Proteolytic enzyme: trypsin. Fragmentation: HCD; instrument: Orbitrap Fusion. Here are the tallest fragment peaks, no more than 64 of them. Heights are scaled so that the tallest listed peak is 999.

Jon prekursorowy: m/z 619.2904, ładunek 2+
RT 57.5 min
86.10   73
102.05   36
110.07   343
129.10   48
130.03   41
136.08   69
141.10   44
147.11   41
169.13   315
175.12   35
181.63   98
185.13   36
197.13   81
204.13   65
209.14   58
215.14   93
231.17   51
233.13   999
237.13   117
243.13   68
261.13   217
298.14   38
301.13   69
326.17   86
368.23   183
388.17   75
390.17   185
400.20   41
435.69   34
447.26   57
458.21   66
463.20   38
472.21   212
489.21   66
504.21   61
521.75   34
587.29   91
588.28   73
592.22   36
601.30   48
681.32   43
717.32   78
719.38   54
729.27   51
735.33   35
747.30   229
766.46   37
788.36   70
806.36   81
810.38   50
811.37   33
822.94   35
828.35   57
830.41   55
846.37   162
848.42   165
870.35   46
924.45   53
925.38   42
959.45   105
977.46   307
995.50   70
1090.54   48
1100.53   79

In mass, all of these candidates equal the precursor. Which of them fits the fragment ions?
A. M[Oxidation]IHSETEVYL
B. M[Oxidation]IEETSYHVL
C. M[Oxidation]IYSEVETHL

B, i.e. M[Oxidation]IEETSYHVL.

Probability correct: 99%
Ions assigned: 86.10 -> L/I immonium, 102.05 -> E immonium, 110.07 -> H immonium, 136.08 -> Y immonium, 197.13 -> b2-CH4SO, 209.14 -> internal HV-CO, 215.14 -> internal IE-CO, 231.17 -> y2, 233.13 -> a2, 237.13 -> internal HV, 243.13 -> internal IE, 261.13 -> b2, 301.13 -> internal YH, 326.17 -> b3-CH4SO, 368.23 -> y3, 390.17 -> b3, 400.20 -> internal YHV, 489.21 -> internal TSYH, 504.21 -> b8++, 587.29 -> p-CH4SO++, 719.38 -> y6, 806.36 -> b7-CH4SO, 830.41 -> y7-H2O, 848.42 -> y7, 870.35 -> b7, 959.45 -> y8-H2O, 977.46 -> y8, 1090.54 -> y9